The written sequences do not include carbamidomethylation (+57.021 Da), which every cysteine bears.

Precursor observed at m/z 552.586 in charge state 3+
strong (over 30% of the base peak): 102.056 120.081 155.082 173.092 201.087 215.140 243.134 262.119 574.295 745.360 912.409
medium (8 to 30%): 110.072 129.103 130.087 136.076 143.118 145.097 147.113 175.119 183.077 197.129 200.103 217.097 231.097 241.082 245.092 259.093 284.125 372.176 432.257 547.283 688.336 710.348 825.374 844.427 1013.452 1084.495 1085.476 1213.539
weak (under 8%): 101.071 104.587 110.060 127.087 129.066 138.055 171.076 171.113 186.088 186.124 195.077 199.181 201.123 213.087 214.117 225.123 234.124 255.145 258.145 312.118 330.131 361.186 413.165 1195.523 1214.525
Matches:
1) AQ(+0.98)IEEATSDYDREK: 0.90
2) AQIEEATSDYDREK as its M+1 isotope: 0.05
A deamidated peptide is hard to tell from a heavier isotope of the unmodified one.
Modifications: deamidation on Q2
Formula: C68H106N18O30
Calculated monoisotopic mass: 1654.7322 Da
Intensity explained: 44%
Cleavages seen: 10 of 13
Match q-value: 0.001
Taxon: Bordetella bronchiseptica
Precursor neutral mass: 1654.736 Da
Order not fixed by the main ion series: A1-Q2, I3-E4, R12-E13
Fragment annotation (first sequence): y1 (147.113); y3 (432.257); y4 (547.283); y5 (710.348); y6 (825.374); y7 (912.409); y8 (1013.452); y9 (1084.495); y10 (1213.539); b2 (201.087); y1-18 (129.103); y1-17 (130.087); y2-18 (258.145); y10-18 (1195.523); b2-18 (183.077); a2 (173.092); internal EEA-18 (312.118); internal EEA (330.131); internal Q(+0.98)IE (372.176); immonium E (102.056); immonium Y (136.076)

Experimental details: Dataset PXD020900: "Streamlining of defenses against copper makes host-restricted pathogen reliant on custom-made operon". Biological source: Bordetella bronchiseptica. Conditions of this sample: material: cells; medium: Stainer-Scholte medium. Proteins were cut into peptides with trypsin. Instrument = Q Exactive.